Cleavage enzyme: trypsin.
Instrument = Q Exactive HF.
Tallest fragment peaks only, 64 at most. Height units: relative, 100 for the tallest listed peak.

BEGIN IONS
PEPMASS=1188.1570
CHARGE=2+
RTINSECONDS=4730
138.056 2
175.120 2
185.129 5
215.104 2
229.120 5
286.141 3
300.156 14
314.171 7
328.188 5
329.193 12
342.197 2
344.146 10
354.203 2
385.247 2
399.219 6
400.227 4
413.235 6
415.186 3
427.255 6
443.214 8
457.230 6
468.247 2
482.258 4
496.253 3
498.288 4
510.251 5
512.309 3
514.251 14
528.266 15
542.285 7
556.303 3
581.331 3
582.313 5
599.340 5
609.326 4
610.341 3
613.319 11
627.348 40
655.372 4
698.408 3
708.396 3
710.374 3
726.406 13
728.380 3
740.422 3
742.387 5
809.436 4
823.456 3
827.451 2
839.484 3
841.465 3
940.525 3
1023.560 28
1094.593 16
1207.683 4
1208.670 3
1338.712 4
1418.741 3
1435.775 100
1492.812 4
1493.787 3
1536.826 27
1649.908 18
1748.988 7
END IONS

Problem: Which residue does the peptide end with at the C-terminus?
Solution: Arginine, written R.

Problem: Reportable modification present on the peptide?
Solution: No, none to report.

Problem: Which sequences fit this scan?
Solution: ALDLDVVLTPMLAPALDLNAPGR
Certainty: confident

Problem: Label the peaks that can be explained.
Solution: 175.120 y1+, 185.129 b2+, 215.104 int(DV), 229.120 int(LD), 300.156 b3+, 314.171 int(DVV), 328.188 int(LDV), 329.193 y3+, 344.146 int(DLD), 385.247 a4+, 400.227 y4+, 413.235 b4+, 427.255 int(LDVV), 443.214 int(DLDV), 457.230 int(LDLD), 510.251 b5-H2O+, 528.266 b5+, 609.326 b6-H2O+, 610.341 y6-NH3+, 627.348 y6+, 698.408 a7+, 708.396 b7-H2O+, 726.406 b7+, 742.387 y7+, 839.484 b8+, 940.525 b9+, 1023.560 y10+, 1094.593 y11+, 1207.683 y12+, 1338.712 y13+, 1418.741 y14-NH3+, 1435.775 y14+, 1536.826 y15+, 1649.908 y16+, 1748.988 y17+

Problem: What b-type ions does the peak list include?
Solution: b2, b3, b4, b5, b7, b8 and b9.

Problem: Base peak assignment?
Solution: The ion at m/z 1435.775 is y14+, corresponding to the last 14 residues (PMLAPALDLNAPGR), charge 1+.

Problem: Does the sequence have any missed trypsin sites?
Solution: Count: 0.